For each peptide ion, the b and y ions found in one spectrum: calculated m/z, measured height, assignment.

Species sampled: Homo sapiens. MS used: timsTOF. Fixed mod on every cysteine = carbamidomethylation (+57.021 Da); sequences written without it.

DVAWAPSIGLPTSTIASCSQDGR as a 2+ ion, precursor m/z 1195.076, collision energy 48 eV
286.140	69	b3
543.256	40	b5
562.258	100	y5
640.309	48	b6
809.321	28	y7
880.358	45	y8
897.446	44	b9
1010.531	38	b10
1379.622	30	y13
1549.728	61	y15

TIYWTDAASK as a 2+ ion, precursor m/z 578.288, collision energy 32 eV
215.139	17	b2
234.145	17	y2
305.182	15	y3
376.219	13	y4
378.202	11	b3
491.246	17	y5
592.294	36	y6
778.373	70	y7
941.436	100	y8
1009.463	10	b9
1054.520	7	y9

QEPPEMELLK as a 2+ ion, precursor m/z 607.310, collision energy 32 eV
258.108	35	b2
260.197	38	y2
502.324	17	y4
633.364	34	y5
712.297	22	b6
762.407	57	y6
859.459	44	y7
954.424	40	b8
956.512	100	y8
1067.508	28	b9

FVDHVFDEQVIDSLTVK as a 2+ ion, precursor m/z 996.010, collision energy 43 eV
499.230	46	b4
598.298	25	b5
662.372	16	y6
745.367	100	b6
775.456	27	y7
860.394	86	b7
989.436	60	b8
1002.583	38	y9
1117.495	43	b9
1131.626	43	y10
1216.563	17	b10
1246.652	25	y11
1329.647	59	b11
1393.721	22	y12
1492.789	20	y13

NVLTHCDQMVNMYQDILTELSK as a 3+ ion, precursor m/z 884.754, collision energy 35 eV
347.229	32	y3
428.250	58	b4
476.271	60	y4
484.716	54	b8(2+)
550.237	68	b9(2+)
577.319	40	y5
599.771	56	b10(2+)
605.322	69	y10(2+)
656.792	83	b11(2+)
670.842	58	y11(2+)
690.403	57	y6
722.312	62	b12(2+)
727.863	54	y12(2+)
803.487	32	y7
803.844	100	b13(2+)
840.367	41	b7
842.918	22	y14(2+)
867.873	67	b14(2+)
918.514	52	y8
925.387	77	b15(2+)
968.425	54	b8
1038.471	77	b17(2+)
1046.573	69	y9
1088.995	34	b18(2+)
1099.466	60	b9
1198.534	58	b10
1209.636	36	y10
1220.071	48	y20(2+)
1253.574	63	b21(2+)
1312.577	42	b11
1340.677	25	y11
1443.618	58	b12
1553.788	18	y13